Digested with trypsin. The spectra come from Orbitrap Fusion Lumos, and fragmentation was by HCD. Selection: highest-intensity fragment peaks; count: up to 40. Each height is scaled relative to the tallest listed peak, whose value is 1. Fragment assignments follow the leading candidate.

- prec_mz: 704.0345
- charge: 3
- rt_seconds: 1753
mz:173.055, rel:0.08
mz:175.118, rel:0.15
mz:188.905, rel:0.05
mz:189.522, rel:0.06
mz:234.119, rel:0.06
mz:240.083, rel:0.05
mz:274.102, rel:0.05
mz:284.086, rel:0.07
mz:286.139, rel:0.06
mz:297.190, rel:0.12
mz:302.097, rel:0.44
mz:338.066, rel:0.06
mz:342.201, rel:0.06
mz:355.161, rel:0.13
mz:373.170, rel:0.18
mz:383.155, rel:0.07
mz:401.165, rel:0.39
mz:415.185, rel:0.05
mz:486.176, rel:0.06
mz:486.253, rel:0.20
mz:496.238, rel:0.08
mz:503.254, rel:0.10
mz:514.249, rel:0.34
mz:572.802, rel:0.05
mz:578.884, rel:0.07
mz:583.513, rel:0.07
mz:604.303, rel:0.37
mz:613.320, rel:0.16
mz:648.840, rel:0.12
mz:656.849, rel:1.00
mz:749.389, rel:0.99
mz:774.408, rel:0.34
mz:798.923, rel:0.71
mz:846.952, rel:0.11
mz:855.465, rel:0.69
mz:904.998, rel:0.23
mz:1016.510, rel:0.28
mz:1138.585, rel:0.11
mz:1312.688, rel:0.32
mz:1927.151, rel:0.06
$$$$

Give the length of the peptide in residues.
20 residues long.

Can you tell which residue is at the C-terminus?
R, that is, arginine.

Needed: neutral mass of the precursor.
2109.082 Da, from (m/z − 1.00728) × 3.

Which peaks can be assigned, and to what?
175.118 -> y1; 503.254 -> y4; 604.303 -> y5; 774.408 -> y7; 1016.510 -> y9; 572.802 -> y10++; 1312.688 -> y12; 656.849 -> y12++; 749.389 -> y14++; 798.923 -> y15++; 855.465 -> y16++; 904.998 -> y17++; 173.055 -> b2; 302.097 -> b3; 401.165 -> b4; 514.249 -> b5; 613.320 -> b6; 846.952 -> y16-NH3++; 284.086 -> b3-H2O; 383.155 -> b4-H2O; 496.238 -> b5-H2O; 274.102 -> a3; 373.170 -> a4; 486.253 -> a5; 286.139 -> int(GEV); 297.190 -> int(PAK); 342.201 -> int(EVL)

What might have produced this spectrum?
{"N[+0.9840]GEVLVGQPAKNQAVTNVDR": 0.98}

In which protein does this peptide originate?
Chaperone protein DnaK (dnaK, A0QQC8), residues 45 to 64.